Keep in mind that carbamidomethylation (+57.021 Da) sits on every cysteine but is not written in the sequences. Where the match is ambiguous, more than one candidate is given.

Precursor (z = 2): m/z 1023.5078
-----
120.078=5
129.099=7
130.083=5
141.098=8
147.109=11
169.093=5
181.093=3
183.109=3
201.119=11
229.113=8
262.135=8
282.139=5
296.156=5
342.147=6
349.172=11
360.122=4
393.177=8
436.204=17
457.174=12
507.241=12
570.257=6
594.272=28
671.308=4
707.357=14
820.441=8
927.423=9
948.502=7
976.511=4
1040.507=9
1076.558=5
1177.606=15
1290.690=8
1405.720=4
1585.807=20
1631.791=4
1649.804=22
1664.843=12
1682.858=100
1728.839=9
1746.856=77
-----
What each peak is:
349.17,y3
436.20,y4
507.24,y5
594.27,y6
707.36,y7
820.44,y8
948.50,y9
1076.56,y10
1177.61,y11
1290.69,y12
1405.72,y13
1649.80,y15
1746.86,y16
1585.81,y15-CH4SO
1631.79,y15-H2O
1682.86,y16-CH4SO
1728.84,y16-H2O
342.15,internal PPM(ox)
360.12,internal PM(ox)D
457.17,internal PPM(ox)D
570.26,internal PPM(ox)DL
671.31,internal PPM(ox)DLT
First choice: EVAPPM(ox)DLTQQLLSASSDK (99%)
Modified residues: oxidation on M6
Formula: C86H144N22O33S
Calculated monoisotopic mass: 2044.9987 Da

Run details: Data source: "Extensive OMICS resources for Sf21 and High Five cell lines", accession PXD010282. Species listed for the study: Spodoptera frugiperda and Trichoplusia ni. Conditions of this sample: strain: Sf21; material: cells; extract: tryptic peptides, high pH reversed-phase prefractionated; method: MaxQuant Andromeda peak list, HCD FTMS. Peptides were generated by digestion with trypsin. Peaks come from MaxQuant's processed lists, in which most multiply charged fragments are given as 1+.